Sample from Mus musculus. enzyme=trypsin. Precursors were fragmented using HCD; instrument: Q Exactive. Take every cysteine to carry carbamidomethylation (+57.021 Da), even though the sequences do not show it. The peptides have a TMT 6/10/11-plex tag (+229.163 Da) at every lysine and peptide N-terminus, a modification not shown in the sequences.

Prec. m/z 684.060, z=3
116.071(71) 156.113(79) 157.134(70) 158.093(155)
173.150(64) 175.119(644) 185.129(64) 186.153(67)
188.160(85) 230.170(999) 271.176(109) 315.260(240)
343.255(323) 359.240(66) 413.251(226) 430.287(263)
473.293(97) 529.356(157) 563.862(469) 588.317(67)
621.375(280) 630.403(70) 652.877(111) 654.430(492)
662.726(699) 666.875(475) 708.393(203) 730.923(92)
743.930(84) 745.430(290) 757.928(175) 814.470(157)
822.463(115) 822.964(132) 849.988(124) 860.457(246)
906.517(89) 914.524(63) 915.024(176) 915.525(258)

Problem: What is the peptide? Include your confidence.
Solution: LSVTDDKDM[Oxidation]VLALR
Confidence in the match: 99%

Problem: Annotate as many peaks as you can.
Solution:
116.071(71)[unassigned] 156.113(79)[unassigned] 157.134(70)[unassigned] 158.093(155)[y1-NH3]
173.150(64)[unassigned] 175.119(644)[y1] 185.129(64)[unassigned] 186.153(67)[unassigned]
188.160(85)[unassigned] 230.170(999)[whole tag] 271.176(109)[y2-NH3] 315.260(240)[a1]
343.255(323)[b1] 359.240(66)[y3] 413.251(226)[unassigned] 430.287(263)[b2]
473.293(97)[unassigned] 529.356(157)[b3] 563.862(469)[unassigned] 588.317(67)[int(DDK)]
621.375(280)[unassigned] 630.403(70)[b4] 652.877(111)[unassigned] 654.430(492)[y6-CH4SO]
662.726(699)[prec-CH4SO+++] 666.875(475)[b8++] 708.393(203)[unassigned] 730.923(92)[unassigned]
743.930(84)[unassigned] 745.430(290)[b5] 757.928(175)[unassigned] 814.470(157)[unassigned]
822.463(115)[unassigned] 822.964(132)[unassigned] 849.988(124)[unassigned] 860.457(246)[b6]
906.517(89)[unassigned] 914.524(63)[unassigned] 915.024(176)[unassigned] 915.525(258)[unassigned]

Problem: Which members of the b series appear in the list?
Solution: b1, b2, b3, b4, b5, b6 and b8.

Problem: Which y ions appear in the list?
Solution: y1 and y3.

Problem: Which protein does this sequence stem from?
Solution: Nebulin (Neb, A0A571BF58), residues 6353 to 6366.